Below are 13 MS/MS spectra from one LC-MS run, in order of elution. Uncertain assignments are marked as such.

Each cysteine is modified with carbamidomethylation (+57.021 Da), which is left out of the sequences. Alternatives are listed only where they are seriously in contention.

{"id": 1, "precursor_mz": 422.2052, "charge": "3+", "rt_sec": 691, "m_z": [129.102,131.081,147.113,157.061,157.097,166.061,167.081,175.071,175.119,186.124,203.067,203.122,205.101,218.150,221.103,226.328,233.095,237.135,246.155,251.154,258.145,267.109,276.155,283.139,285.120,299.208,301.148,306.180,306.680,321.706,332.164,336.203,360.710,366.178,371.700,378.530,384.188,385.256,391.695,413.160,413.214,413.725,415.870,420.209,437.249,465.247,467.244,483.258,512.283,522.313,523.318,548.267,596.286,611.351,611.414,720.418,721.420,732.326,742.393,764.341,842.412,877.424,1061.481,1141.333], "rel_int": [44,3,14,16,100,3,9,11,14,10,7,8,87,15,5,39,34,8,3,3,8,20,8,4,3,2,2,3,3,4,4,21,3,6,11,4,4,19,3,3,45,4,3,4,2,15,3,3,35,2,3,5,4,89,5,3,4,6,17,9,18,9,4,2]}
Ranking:
1) SDGKISEQSDAK [90%]
Cleavages seen: 7 of 11
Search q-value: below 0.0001
Peak assignments: {"129.10": "y1-H2O", "218.15": "y2", "147.11": "y1", "175.07": "a2", "877.42": "y8", "764.34": "y7", "203.07": "b2", "548.27": "y5", "420.21": "y4", "483.26": "b5-H2O"}
Probably co-isolated: TMVVHEK (2+, m/z 422.22): b2 233.10, y2 276.16, b3 332.16, y3 413.21, y4 512.28, y5 611.35, y6 742.39

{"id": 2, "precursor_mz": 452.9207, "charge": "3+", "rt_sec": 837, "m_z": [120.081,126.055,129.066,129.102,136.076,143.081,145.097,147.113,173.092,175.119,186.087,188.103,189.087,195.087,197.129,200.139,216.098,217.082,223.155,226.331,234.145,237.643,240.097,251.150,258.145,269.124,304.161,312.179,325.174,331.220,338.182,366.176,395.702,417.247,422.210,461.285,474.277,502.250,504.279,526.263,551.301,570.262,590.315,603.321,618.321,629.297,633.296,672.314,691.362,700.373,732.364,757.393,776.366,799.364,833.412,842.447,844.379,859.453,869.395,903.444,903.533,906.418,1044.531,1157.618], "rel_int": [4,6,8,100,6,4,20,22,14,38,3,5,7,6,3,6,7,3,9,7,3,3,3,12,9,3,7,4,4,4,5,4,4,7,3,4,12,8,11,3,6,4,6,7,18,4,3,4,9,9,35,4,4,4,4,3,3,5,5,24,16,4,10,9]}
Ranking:
1) AKIGQGTKAPEEK [90%]
Cleavages seen: 5 of 12
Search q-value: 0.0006
Peak assignments: {"129.10": "y1-H2O", "147.11": "y1", "1044.53": "y10", "1157.62": "y11", "258.15": "y2-H2O", "502.25": "y4", "200.14": "b2", "859.45": "y8"}
Probably co-isolated: ATNNSLER (2+, m/z 452.73): b2 173.09, y1 175.12, y2 304.16, y3 417.25, y4 504.28, y5 618.32, y6 732.36, y7 833.41

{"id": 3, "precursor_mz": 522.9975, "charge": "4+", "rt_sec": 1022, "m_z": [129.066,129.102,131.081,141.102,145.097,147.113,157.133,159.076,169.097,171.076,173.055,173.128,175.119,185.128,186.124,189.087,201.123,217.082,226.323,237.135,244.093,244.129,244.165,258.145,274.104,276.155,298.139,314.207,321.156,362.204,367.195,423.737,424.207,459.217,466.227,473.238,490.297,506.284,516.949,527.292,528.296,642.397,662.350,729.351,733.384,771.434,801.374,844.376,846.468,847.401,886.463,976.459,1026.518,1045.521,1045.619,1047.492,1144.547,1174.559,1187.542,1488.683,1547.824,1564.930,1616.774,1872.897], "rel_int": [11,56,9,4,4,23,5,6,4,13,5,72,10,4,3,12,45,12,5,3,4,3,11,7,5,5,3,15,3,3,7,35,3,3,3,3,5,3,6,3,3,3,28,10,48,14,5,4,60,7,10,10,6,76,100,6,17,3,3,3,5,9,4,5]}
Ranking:
1) TDGAQKTENPAEGKEQEEK [90%]
Cleavages seen: 10 of 18
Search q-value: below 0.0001
Peak assignments: {"129.10": "y1-H2O", "147.11": "y1", "1144.55": "y10", "217.08": "b2", "189.09": "a2", "976.46": "y8", "258.15": "y2-H2O", "1047.49": "y9", "276.16": "y2", "1872.90": "y17", "274.10": "b3", "1616.77": "y14", "1488.68": "y13", "424.21": "y7++"}
Probably co-isolated: SILAGDKTNK (2+, m/z 523.80): b2 201.12, b3 314.21, y3 362.20, y4 490.30, y6 662.35, y7 733.38, y8 846.47

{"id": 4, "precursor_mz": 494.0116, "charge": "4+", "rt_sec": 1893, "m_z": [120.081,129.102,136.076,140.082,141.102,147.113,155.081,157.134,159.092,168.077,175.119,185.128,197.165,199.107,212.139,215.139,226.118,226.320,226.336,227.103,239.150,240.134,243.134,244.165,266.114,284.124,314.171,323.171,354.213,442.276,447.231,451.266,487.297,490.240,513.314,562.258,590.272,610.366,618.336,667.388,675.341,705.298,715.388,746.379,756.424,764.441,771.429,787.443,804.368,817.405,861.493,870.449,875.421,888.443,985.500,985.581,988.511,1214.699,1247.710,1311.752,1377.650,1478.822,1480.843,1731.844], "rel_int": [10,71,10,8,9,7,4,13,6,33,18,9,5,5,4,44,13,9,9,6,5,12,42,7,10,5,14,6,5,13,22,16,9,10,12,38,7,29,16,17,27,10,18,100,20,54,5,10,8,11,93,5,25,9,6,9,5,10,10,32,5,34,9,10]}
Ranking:
1) KLPEKEAENYFHSRPK [90%]
Cleavages seen: 7 of 15
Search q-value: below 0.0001
Peak assignments: {"129.10": "y1-H2O", "675.34": "b11++", "1731.84": "y14", "136.08": "Y immonium", "120.08": "F immonium", "487.30": "y4", "147.11": "y1", "244.17": "y2", "771.43": "y6", "1377.65": "y11"}
Probably co-isolated: LEALDANSR (2+, m/z 494.76): y1 175.12, b2 243.13, b3 314.17, y4 447.23, y5 562.26, y7 746.38, y8 875.42

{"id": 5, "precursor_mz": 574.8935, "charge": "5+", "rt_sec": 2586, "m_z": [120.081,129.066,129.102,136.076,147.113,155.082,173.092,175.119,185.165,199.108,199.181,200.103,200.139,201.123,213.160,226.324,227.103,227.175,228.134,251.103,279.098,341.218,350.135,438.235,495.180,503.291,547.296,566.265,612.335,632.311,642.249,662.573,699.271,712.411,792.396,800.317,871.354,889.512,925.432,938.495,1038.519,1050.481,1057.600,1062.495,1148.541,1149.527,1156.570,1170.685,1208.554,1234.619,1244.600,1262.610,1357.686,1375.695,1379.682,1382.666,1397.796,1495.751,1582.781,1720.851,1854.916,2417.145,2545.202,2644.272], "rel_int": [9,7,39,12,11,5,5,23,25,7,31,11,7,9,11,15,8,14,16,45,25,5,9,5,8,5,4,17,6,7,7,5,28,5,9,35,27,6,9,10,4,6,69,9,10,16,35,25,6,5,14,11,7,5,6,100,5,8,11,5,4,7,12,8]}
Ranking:
1) ILVQEDRAPEHSIPEPTQTDRAPDR [90%]
Cleavages seen: 8 of 24
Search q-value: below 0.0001
Peak assignments: {"1382.67": "y12", "1156.57": "y10", "199.18": "a2", "175.12": "y1", "227.18": "b2", "2545.20": "y22", "1582.78": "y14", "1495.75": "y13", "2644.27": "y23", "1357.69": "b12-H2O", "2417.15": "y21", "1375.70": "b12", "341.22": "LVQ internal"}

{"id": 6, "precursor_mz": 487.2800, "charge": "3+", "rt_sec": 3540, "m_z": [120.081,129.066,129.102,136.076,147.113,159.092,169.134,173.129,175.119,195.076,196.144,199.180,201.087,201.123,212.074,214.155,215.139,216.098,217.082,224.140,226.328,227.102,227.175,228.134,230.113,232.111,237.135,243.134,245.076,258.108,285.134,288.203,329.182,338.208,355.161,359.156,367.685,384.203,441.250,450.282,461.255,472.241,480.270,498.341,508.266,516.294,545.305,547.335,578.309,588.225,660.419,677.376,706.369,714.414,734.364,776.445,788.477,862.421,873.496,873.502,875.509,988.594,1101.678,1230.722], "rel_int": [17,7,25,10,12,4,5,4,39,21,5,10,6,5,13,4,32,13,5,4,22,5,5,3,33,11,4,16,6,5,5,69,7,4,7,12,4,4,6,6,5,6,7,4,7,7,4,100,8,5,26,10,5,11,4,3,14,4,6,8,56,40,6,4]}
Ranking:
1) TQEILSQLPFKR [99%]
Cleavages seen: 9 of 11
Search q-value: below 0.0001
Peak assignments: {"547.34": "y4", "875.51": "y7", "988.59": "y8", "175.12": "y1", "230.11": "b2", "215.14": "EI-CO internal", "660.42": "y5", "120.08": "F immonium", "243.13": "EI internal", "788.48": "y6", "216.10": "SQ internal", "359.16": "b3", "199.18": "IL-CO internal", "329.18": "LSQ internal", "450.28": "y3", "472.24": "b4", "1101.68": "y9", "201.12": "LS internal", "227.18": "IL internal", "258.11": "QE internal", "173.13": "LS-CO internal", "1230.72": "y10"}

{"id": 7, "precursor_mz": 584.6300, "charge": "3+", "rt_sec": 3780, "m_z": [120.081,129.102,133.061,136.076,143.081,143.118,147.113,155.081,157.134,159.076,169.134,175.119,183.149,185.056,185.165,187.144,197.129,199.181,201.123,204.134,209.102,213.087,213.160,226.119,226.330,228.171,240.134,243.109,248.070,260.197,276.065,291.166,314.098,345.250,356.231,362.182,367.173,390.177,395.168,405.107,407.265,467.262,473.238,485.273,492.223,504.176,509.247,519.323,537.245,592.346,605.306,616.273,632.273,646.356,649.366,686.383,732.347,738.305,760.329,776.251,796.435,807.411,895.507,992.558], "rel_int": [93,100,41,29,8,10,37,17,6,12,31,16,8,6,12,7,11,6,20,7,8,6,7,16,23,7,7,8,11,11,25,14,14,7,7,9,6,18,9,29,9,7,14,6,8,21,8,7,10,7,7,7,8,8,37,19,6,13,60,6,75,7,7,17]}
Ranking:
1) DCEVKQPVFGANFIK [99%]
Cleavages seen: 12 of 14
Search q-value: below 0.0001
Peak assignments: {"129.10": "y1-H2O", "120.08": "F immonium", "796.44": "y7", "760.33": "b6", "649.37": "y6", "147.11": "y1", "169.13": "PV-CO internal", "405.11": "b3", "276.07": "b2", "504.18": "b4", "390.18": "FGAN internal", "992.56": "y9", "226.12": "QP internal", "260.20": "y2", "248.07": "a2", "197.13": "PV internal", "407.27": "y3", "243.11": "GAN internal", "632.27": "b5", "204.13": "y3++", "356.23": "VKQ internal", "228.17": "VK internal", "895.51": "y8", "592.35": "y5", "485.27": "EVKQ internal"}

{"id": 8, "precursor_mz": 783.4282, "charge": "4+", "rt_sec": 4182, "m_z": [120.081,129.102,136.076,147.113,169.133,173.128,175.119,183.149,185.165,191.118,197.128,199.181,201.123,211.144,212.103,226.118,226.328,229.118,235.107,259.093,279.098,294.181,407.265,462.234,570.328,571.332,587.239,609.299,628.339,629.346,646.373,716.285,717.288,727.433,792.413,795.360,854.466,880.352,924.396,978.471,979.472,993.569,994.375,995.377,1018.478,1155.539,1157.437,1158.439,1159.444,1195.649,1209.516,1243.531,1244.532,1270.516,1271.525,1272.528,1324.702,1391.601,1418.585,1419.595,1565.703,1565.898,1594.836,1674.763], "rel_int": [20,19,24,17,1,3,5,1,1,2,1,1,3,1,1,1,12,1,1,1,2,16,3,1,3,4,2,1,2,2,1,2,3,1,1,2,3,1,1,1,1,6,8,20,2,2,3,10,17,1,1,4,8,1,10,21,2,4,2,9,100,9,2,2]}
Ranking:
1) KDLKLEPLEEEVIEENTKPHIMLVQR [90%]
Cleavages seen: 8 of 25
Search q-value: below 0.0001
Peak assignments: {"993.57": "y8", "175.12": "y1", "854.47": "y14++", "1594.84": "y13", "629.35": "y5-NH3", "1324.70": "b11", "646.37": "y5", "226.12": "b2-H2O", "1195.65": "b10", "727.43": "b6"}

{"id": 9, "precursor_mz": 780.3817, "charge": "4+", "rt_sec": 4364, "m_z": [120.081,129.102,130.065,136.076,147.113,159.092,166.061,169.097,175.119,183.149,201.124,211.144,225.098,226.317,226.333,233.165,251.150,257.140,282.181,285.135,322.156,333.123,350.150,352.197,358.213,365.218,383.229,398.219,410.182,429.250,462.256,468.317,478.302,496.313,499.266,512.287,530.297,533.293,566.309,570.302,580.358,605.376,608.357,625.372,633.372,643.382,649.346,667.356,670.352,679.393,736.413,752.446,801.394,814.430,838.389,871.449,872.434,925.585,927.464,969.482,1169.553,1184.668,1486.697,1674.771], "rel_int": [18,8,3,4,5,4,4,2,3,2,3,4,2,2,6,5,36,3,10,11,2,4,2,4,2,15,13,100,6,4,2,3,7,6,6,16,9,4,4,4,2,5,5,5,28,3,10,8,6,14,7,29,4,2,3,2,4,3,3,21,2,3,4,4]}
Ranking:
1) FLSHCLLVTLASH(ox)HPGDFTPAMHASLDK [35%]
2) FLSHCLLVTLASHH(ox)PGDFTPAMHASLDK [35%]
3) FLSHCLLVTLASHHP(ox)GDFTPAMHASLDK [15%]
The fragments leave the site open.
Peak assignments for the first candidate: {"969.48": "y9", "120.08": "F immonium", "129.10": "y1-H2O", "499.27": "b13+++", "670.35": "y6", "233.17": "a2", "147.11": "y1", "872.43": "y8", "801.39": "y7", "1486.70": "y14", "533.29": "y5", "462.26": "y4", "871.45": "b7"}

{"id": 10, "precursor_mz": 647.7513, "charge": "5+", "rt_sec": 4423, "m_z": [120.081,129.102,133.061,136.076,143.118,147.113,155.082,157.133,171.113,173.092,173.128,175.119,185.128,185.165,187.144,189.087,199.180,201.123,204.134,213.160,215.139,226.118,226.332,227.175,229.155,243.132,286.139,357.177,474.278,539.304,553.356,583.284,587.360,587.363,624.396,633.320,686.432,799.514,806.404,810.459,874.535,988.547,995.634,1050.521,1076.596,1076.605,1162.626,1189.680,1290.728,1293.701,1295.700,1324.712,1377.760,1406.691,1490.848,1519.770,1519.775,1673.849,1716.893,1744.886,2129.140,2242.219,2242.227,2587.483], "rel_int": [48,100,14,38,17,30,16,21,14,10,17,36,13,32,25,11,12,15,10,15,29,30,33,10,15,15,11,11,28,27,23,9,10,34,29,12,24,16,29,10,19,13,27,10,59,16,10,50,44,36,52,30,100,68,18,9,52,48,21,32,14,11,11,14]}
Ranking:
1) VADALAKAADHVEDLPGALSTLSDLHAHKLR [99%]
Cleavages seen: 16 of 30
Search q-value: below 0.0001
Peak assignments: {"1377.76": "y12", "1406.69": "b14", "1076.60": "y9", "1519.78": "b15", "1189.68": "y10", "1673.85": "b17", "1290.73": "y11", "175.12": "y1", "1744.89": "b18", "226.12": "PGA internal", "624.40": "y5", "553.36": "y4", "1716.89": "a18", "874.54": "y7", "1490.85": "y13", "143.12": "a2", "171.11": "b2", "286.14": "b3", "357.18": "b4", "1162.63": "b12"}

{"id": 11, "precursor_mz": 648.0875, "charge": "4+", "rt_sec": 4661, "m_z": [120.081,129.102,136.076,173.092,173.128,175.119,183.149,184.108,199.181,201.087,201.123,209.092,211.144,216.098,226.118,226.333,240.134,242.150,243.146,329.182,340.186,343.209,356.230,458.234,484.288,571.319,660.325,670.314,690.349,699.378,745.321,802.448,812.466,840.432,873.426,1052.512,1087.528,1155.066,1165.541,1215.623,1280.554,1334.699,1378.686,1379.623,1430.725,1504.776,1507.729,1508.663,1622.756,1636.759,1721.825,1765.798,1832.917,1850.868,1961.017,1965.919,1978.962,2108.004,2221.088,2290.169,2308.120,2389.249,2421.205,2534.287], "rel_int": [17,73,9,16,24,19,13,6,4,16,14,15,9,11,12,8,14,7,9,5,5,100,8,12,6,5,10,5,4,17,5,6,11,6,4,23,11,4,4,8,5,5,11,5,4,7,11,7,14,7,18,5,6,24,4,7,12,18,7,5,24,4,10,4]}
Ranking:
1) AEVSELKSSDLEEELKNVTNNLK [90%]
Cleavages seen: 6 of 22
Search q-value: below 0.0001
Peak assignments: {"129.10": "y1-H2O", "173.09": "a2", "201.09": "b2", "356.23": "y3-H2O", "1832.92": "y16", "802.45": "y7", "571.32": "y5-H2O", "2290.17": "y20", "2389.25": "y21", "1430.73": "y12", "1961.02": "y17"}

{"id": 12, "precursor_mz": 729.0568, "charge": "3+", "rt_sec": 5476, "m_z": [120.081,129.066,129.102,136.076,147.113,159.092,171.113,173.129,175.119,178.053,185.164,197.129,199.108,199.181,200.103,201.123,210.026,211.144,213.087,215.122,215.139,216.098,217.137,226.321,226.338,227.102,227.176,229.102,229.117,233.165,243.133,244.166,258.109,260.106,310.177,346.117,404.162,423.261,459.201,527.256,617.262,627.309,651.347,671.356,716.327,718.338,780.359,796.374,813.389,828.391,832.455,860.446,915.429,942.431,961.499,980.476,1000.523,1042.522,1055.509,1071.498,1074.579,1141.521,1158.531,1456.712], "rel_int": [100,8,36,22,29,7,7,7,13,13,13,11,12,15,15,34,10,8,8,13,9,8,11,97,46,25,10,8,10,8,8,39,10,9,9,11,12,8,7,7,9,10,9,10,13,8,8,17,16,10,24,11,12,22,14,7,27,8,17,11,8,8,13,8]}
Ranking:
1) LGCQIVLTPELEGAEFALPK [90%]
Cleavages seen: 8 of 19
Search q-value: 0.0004
Peak assignments: {"120.08": "F immonium", "244.17": "y2", "129.10": "y1-H2O", "147.11": "y1", "832.46": "y8", "961.50": "y9", "346.12": "GCQ internal", "671.36": "b6", "258.11": "EGA internal", "1074.58": "y10", "459.20": "b4", "171.11": "b2"}
Probably co-isolated: EVMQEVAQLSQFDEELYK (3+, m/z 729.35): b2 229.12, y2 310.18, y3 423.26, b5 617.26, b6 716.33, y6 796.37, b8 915.43, y8 1071.50, y9 1158.53

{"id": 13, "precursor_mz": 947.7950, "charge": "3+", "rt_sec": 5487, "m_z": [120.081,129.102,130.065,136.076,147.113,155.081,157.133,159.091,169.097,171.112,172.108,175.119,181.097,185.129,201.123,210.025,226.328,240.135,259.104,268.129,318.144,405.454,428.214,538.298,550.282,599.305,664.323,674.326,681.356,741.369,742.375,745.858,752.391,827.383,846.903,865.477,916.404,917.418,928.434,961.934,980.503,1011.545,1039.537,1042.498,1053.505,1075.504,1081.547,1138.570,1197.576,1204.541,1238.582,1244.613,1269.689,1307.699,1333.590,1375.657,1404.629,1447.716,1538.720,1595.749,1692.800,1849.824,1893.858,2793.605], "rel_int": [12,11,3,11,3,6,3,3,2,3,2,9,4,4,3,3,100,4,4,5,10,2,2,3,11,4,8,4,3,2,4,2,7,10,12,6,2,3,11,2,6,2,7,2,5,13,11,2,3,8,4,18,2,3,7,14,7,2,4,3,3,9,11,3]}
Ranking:
1) EKNAIGEPTVPSTLAEEFTYNPFMR [90%]
Cleavages seen: 11 of 24
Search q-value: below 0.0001
Peak assignments: {"1075.50": "y8", "120.08": "F immonium", "550.28": "y4", "928.43": "y7", "136.08": "Y immonium", "827.38": "y6", "175.12": "y1", "1204.54": "y9", "664.32": "y5", "1039.54": "b10", "1404.63": "y11", "1333.59": "y10", "742.38": "b7", "240.14": "b2-H2O", "599.31": "PSTLAE internal", "538.30": "b5-H2O", "1011.55": "a10"}

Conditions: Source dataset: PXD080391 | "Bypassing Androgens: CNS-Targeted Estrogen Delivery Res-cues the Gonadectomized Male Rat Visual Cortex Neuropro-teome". Taxonomy: Rattus norvegicus. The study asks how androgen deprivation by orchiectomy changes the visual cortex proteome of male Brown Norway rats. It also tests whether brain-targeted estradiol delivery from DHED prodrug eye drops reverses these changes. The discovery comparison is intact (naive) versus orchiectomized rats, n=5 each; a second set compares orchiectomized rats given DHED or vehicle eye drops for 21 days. Visual cortex homogenized in 8 M urea, reduced, alkylated, trypsin digested, C18 cleanup; nanoLC on PepMap Neo C18 with Orbitrap Exploris 480, positive mode, DDA (90 min gradient) and DIA (60 min, variable 8 m/z windows). Recorded for this sample: strain: Brown Norway; material: visual cortex; treatment: orchiectomy. The proteins underwent trypsin digestion. Data acquired on Orbitrap Exploris 480.